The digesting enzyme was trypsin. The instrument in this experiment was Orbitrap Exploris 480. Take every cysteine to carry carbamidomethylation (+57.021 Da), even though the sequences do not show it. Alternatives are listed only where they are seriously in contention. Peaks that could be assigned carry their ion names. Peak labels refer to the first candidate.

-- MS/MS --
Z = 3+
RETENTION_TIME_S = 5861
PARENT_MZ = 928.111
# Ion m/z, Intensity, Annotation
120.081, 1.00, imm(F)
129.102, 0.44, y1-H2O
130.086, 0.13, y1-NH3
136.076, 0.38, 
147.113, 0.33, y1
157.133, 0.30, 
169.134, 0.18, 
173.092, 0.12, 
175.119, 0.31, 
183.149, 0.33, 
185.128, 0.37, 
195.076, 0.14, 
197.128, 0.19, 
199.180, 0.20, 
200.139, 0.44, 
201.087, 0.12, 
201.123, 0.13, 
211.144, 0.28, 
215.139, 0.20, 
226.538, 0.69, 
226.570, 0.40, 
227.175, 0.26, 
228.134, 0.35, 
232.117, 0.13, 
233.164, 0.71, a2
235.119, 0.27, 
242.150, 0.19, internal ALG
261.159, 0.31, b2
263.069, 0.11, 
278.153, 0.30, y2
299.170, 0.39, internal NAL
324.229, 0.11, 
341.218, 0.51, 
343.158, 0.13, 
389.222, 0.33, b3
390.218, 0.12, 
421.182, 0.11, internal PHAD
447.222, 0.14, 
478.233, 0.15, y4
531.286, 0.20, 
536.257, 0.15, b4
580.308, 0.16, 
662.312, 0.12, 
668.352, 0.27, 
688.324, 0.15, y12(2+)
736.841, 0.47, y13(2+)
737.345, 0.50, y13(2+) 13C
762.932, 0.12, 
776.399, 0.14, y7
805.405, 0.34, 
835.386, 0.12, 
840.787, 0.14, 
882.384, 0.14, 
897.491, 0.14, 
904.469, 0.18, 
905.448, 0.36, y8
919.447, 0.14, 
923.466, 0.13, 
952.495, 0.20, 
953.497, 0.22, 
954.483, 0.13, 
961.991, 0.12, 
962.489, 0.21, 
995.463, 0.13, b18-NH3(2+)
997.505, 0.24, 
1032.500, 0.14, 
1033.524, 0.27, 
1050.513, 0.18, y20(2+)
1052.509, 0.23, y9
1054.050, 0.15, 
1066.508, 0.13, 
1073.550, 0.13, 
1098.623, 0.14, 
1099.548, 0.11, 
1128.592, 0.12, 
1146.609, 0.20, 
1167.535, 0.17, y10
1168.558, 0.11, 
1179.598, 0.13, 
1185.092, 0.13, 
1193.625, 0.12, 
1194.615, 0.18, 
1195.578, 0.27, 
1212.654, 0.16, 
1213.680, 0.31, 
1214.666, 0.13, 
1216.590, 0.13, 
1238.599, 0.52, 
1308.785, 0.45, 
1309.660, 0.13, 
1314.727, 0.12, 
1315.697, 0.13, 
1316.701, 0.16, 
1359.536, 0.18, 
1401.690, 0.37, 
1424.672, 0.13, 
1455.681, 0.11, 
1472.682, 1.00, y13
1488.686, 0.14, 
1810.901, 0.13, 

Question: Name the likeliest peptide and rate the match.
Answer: {"FLQM[+15.9949]FGDTALGIPHADFENALAEMK": "99%"}

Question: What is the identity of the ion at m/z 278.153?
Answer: The ion observed at m/z 278.153 is y2. It represents the last 2 residues (MK), charge 1+.

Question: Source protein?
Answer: Pyruvate, phosphate dikinase (Ferpe_0884, H9UBV4), residues 141 to 165.

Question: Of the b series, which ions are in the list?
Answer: b2, b3 and b4.